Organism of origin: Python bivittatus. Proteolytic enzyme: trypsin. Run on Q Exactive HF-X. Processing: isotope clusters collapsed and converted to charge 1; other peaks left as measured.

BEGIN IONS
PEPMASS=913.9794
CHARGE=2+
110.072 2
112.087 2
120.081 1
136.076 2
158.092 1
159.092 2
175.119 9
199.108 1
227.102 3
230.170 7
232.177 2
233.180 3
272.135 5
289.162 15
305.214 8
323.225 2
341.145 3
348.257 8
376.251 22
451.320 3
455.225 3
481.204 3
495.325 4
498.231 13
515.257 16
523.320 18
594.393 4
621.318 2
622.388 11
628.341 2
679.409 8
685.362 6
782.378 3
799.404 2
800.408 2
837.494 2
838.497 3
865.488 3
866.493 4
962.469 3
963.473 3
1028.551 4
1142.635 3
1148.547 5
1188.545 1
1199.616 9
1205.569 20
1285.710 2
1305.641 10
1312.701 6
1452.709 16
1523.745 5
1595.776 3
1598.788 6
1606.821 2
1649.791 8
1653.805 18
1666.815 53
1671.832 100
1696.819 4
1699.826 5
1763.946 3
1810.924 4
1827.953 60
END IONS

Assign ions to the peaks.
112.087 -> imm(R-NH3), 120.081 -> imm(F), 136.076 -> imm(Y), 158.092 -> y1-NH3, 159.092 -> imm(W), 175.119 -> y1, 272.135 -> y2-NH3, 289.162 -> y2, 305.214 -> cleaved tag, 341.145 -> internal PEN, 348.257 -> a1, 376.251 -> b1, 495.325 -> a2, 498.231 -> y4-NH3, 515.257 -> y4, 523.320 -> b2, 594.393 -> a3, 622.388 -> b3, 628.341 -> y5, 679.409 -> b4, 685.362 -> y6, 782.378 -> y7-NH3, 799.404 -> y7, 837.494 -> a5, 865.488 -> b5, 962.469 -> y8, 963.473 -> y8 M+1, 1028.551 -> b6, 1148.547 -> y9, 1188.545 -> y10-NH3, 1199.616 -> b8, 1205.569 -> y10, 1312.701 -> b9

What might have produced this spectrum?
[TMTpro]-AFVGWYNGLPENR [confident]

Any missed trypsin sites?
No missed sites.

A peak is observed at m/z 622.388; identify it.
It is b3 at m/z 622.388: the first 3 residues (AFV), charge 1+.